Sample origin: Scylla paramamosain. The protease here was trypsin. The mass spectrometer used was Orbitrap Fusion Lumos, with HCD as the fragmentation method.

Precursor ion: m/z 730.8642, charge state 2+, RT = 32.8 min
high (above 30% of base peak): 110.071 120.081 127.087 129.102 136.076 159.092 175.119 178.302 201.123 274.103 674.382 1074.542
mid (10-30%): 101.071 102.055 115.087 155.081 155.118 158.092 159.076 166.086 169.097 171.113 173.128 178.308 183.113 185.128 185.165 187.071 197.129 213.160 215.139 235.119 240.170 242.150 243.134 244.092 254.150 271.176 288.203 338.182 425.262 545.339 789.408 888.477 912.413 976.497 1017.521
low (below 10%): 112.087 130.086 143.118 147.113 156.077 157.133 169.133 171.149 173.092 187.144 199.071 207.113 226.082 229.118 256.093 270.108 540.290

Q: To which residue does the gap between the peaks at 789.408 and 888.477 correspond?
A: Between the peaks lies a gap of 99.069, matching valine (V), for which the residue mass is 99.068.

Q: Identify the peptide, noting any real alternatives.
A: TGDIGEVDETGVLR
Certainty: very strong

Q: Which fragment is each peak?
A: 102.055 -> immonium E; 112.087 -> immonium R-NH3; 158.092 -> y_1-NH3; 159.076 -> b_2; 175.119 -> y_1; 256.093 -> b_3-H2O; 271.176 -> y_2-NH3; 274.103 -> b_3; 288.203 -> y_2; 545.339 -> y_5; 674.382 -> y_6; 789.408 -> y_7; 888.477 -> y_8; 1017.521 -> y_9; 1074.542 -> y_10

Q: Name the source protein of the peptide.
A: long-chain-fatty-acid--CoA ligase (O3P69_007603, A0AAW0UXL0), residues 511 to 524.

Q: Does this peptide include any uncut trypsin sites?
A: It has none.

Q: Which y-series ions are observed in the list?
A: y1, y2, y5, y6, y7, y8, y9 and y10.